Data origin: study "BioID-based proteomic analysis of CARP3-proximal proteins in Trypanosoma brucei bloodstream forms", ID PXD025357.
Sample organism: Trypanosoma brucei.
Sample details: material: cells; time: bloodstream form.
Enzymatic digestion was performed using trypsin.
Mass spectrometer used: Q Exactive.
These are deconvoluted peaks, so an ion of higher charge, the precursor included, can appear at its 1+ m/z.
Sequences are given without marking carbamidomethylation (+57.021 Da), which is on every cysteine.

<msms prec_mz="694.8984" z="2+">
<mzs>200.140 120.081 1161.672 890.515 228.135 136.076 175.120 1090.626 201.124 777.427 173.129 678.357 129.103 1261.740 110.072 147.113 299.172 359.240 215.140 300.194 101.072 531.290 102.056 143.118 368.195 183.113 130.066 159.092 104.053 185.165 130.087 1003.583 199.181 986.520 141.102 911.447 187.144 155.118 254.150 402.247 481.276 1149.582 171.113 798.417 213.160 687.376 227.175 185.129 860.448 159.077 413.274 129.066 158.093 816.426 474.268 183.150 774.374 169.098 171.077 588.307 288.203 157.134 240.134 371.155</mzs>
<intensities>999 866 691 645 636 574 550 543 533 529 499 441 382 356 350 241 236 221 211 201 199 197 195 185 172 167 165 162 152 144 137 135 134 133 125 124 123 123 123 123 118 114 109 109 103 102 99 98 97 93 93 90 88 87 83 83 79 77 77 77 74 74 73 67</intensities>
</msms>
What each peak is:
F immonium	120.081
int(IA-CO)	157.134
y1-NH3	158.093
int(AS)	159.077
int(SI-CO)	173.129
y1	175.120
int(SI-H2O)	183.113
int(IA)	185.129
int(IV-CO)	185.165
int(II-CO)	199.181
a2	200.140
int(SI)	201.124
int(IV)	213.160
int(II)	227.175
b2	228.135
y2	288.203
b3	299.172
y3	359.240
b4-H2O	368.195
int(SIIV)	413.274
y4	474.268
b5-H2O	481.276
y5	531.290
y6	678.357
y7	777.427
y8	890.515
y10	1090.626
y11	1161.672
Call: NIASIIVFGDALR (almost certain)
Modifications: none | Mass error: -0.1 ppm | Cleavages seen: 10 of 12 | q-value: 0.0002 | Taxon: Trypanosoma brucei | Stretches of unproven order: N1-I2, S4-I5